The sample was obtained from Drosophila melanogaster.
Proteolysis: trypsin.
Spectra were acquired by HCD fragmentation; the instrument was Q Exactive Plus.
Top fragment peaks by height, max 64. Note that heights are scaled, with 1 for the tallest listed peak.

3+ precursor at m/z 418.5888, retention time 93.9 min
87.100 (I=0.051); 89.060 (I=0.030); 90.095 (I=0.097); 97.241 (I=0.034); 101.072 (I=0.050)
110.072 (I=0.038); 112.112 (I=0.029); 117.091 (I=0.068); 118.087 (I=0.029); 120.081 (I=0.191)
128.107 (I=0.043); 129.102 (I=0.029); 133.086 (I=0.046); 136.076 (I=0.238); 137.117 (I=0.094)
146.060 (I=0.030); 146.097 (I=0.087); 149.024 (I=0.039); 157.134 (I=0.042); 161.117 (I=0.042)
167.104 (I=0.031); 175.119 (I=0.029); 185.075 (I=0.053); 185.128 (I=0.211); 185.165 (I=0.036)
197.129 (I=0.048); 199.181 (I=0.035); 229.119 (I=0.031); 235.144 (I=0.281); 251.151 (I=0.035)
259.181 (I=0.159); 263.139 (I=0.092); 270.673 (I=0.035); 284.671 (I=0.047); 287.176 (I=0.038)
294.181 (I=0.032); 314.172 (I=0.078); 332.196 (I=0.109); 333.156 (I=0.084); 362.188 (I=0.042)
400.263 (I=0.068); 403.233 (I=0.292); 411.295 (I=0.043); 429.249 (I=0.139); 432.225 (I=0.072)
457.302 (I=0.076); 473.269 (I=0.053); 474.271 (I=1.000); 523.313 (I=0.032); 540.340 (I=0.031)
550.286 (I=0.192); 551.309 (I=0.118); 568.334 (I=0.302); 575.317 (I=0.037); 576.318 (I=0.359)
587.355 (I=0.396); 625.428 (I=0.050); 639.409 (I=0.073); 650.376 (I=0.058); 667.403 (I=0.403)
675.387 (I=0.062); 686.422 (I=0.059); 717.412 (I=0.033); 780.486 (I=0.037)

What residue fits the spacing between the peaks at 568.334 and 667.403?
The observed gap, 99.069, agrees with the residue mass of valine (V), 99.068.

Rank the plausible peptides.
#1 K[Label:13C(6)15N(2)]VFGQVLAAFR[Label:13C(6)15N(4)]: secure

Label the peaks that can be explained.
101.072 immonium Q; 120.081 immonium F; 185.128 y1; 284.671 b5++; 294.181 y5++; 332.196 y2; 333.156 internal FGQ; 403.233 y3; 432.225 internal VFGQ; 474.271 y4; 540.340 a5; 551.309 b5-NH3; 568.334 b5; 587.355 y5; 639.409 a6; 650.376 b6-NH3; 667.403 b6; 686.422 y6; 780.486 b7

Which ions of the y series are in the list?
y1, y2, y3, y4, y5 and y6.

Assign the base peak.
The signal at m/z 474.271 corresponds to y4, namely the last 4 residues (AAFR), charge 1+.

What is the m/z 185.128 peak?
m/z 185.128 represents y1, namely the last residue (R), charge 1+.